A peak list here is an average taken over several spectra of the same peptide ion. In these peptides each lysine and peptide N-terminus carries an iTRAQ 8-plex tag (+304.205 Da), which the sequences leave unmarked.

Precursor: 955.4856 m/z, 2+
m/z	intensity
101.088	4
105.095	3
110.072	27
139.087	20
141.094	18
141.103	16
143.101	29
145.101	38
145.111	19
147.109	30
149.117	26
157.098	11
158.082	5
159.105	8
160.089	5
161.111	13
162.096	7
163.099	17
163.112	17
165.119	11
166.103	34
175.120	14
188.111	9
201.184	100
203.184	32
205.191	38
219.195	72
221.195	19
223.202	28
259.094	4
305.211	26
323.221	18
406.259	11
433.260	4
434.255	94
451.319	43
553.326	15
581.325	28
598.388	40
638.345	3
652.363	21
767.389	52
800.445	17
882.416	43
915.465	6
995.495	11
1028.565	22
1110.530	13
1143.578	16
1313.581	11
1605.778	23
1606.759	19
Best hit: EFADN(deam)LDSDFK
Estimated confidence: very high, 99%
Mods: deamidation on N5
Protein match: Small ribosomal subunit protein uS3 (rpsC, P0A7V3)
Position in protein: 28-38
Peak assignments: 305.211 (whole tag), 406.259 (a1), 434.255 (b1), 451.319 (y1), 553.326 (a2), 581.325 (b2), 598.388 (y2), 652.363 (b3), 767.389 (b4), 800.445 (y4), 882.416 (b5), 915.465 (y5), 995.495 (b6), 1028.565 (y6), 1110.530 (b7), 1143.578 (y7)

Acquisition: The sample derives from Escherichia coli. How were the ions fragmented? By HCD.